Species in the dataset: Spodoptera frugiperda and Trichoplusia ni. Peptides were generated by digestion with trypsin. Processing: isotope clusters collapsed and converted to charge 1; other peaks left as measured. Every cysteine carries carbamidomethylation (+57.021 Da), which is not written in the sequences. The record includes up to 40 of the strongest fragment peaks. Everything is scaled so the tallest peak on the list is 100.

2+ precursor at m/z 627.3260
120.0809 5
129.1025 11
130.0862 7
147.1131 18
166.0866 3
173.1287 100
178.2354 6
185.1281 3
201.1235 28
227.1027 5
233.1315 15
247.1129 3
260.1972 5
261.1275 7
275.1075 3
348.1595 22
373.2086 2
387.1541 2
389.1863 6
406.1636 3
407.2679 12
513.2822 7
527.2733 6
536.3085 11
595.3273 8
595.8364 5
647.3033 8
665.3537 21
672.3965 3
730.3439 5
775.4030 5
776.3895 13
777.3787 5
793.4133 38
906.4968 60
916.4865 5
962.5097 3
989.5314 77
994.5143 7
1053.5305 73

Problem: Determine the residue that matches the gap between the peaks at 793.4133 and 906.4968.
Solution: Delta = 113.0835; match: leucine or isoleucine (L/I) (residue mass 113.0841).

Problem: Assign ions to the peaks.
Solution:
| m/z | ion |
|---|---|
| 147.1131 | y1 +K |
| 260.1972 | y2 +I |
| 407.2679 | y3 +F |
| 536.3085 | y4 +E |
| 665.3537 | y5 +E |
| 793.4133 | y6 +Q |
| 906.4968 | y7 +L |
| 1053.5305 | y8 +M(+15.99) |
| 527.2733 | y8 2+ |
| 201.1235 | b2 +TV |
| 348.1595 | b3 +M(+15.99) |
| 129.1025 | y1-H2O |
| 130.0862 | y1-NH3 |
| 775.4030 | y6-H2O |
| 776.3895 | y6-NH3 |
| 989.5314 | y8-CH4SO |
| 173.1287 | a2 |
| 595.3273 | p-CH4SO 2+ |
| 233.1315 | internal-M(+15.99)L-CO |
| 247.1129 | internal-VM(+15.99) |
| 261.1275 | internal-M(+15.99)L |
| 387.1541 | internal-QEE |
| 389.1863 | internal-M(+15.99)LQ |
| 406.1636 | internal-EEF |
| 120.0809 | imm F |

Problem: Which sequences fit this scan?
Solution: TVM(+15.99)LQEEFIK
ID confidence: high

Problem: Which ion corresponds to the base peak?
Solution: The ion a2 accounts for m/z 173.1287: the first 2 residues (TV), charge 1+, minus CO.